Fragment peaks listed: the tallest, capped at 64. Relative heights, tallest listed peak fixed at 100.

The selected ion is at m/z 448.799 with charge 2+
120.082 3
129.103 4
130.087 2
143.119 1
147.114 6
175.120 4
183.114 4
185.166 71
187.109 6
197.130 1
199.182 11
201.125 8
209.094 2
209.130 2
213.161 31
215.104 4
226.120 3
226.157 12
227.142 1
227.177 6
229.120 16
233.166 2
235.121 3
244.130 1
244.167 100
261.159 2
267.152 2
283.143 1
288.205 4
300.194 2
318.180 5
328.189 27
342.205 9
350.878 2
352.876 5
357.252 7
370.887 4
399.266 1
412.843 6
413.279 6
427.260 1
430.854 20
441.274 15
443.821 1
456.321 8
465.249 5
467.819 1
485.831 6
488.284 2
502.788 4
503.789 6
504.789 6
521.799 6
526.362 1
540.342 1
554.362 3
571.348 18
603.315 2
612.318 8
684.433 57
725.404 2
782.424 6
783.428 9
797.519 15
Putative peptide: VLLDVIPK
Conf.: 99%
Elemental formula: C43H77N9O11 | Theoretical neutral mass: 895.5743 Da | Stretches of unproven order: none
Peaks accounted for: 147.114 (y1); 244.167 (y2); 357.252 (y3); 456.321 (y4); 571.348 (y5); 684.433 (y6); 797.519 (y7); 399.266 (y7(2+)); 213.161 (b2); 441.274 (b4); 540.342 (b5); 129.103 (y1-18); 130.087 (y1-17); 226.157 (y2-18); 227.142 (y2-17); 185.166 (a2); 413.279 (a4); 187.109 (internal DV-28); 199.182 (internal LL-28); 201.125 (internal LD-28); 215.104 (internal DV); 227.177 (internal LL); 229.120 (internal LD); 328.189 (internal LDV); 342.205 (internal LLD)

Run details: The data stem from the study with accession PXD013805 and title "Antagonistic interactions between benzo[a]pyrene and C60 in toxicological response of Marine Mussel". The origin of the sample is Mytilus galloprovincialis. Marine mussels were exposed for 3 days to benzo[a]pyrene, fullerene (nC60) or mixtures of benzo[a]pyrene with 1 mg/L nC60, against a DMSO vehicle control, to study the interaction of the two contaminants. Label-free shotgun proteomics of digestive gland tissue (3 pooled mussels per replicate) was used alongside DNA damage biomarkers and chemical uptake measurements. Digestive gland homogenised in RIPA buffer; 100 µg protein digested by FASP with trypsin, STAGE-tip cleanup; nano RSLC separation, positive ESI on Orbitrap Velos Pro, data-dependent top-10 CID, label-free. Recorded for this sample: material: digestive gland. Proteins were cut into peptides with trypsin. Instrument: LTQ Orbitrap Velos.